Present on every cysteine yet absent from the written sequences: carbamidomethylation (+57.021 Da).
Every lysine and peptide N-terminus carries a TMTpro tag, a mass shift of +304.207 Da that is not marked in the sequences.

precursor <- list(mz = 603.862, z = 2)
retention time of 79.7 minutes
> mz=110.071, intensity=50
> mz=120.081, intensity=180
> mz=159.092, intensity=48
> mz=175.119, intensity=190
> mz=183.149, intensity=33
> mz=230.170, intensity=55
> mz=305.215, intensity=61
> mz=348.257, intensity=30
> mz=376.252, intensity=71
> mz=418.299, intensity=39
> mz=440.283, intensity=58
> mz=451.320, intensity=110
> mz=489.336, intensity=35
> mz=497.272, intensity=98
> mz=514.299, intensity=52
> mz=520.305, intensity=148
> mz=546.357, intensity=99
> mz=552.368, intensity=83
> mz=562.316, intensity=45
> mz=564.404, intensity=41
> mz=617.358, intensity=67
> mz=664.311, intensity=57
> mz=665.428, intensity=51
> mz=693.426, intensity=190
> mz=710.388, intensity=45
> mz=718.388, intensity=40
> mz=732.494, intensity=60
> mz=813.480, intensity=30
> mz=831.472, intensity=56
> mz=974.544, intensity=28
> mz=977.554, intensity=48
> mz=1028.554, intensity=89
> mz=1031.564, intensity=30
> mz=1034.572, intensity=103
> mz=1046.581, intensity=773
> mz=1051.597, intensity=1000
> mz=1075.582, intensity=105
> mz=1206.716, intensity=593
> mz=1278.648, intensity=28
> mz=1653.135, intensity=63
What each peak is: 175.119 = y1+ +R, 514.299 = y4+ +PLE, 718.388 = y6+ +GF, 831.472 = y7+ +L, 376.252 = b1+ +A, 489.336 = b2+ +L, 546.357 = b3+ +G, 693.426 = b4+ +F, 497.272 = y4-NH3+, 348.257 = a1+, 665.428 = a4+, 1206.716 = prec+, 120.081 = immonium F, 305.215 = intact tag
Best hit: ALGFPLER
Posterior probability: 99%
Other possibilities: none
Mods: only the fixed ones
Calculated monoisotopic mass: 1205.7093 Da
Share of listed intensity explained: 35%
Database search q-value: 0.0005
Measured neutral mass: 1205.709 Da

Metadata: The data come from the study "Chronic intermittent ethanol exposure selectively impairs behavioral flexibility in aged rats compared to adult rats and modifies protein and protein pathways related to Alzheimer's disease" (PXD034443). The biological source of the sample is Rattus norvegicus. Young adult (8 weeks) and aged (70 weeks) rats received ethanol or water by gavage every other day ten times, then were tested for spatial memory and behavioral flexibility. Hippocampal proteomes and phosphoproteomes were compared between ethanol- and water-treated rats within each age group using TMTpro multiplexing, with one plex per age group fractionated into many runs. Recorded for this sample: material: hippocampus; time: young adult (8 weeks old at start); tmt mix: ethanol gavage and water gavage rats; fraction: 9. The protease here was trypsin. The experiment used Q Exactive HF as its mass spectrometer.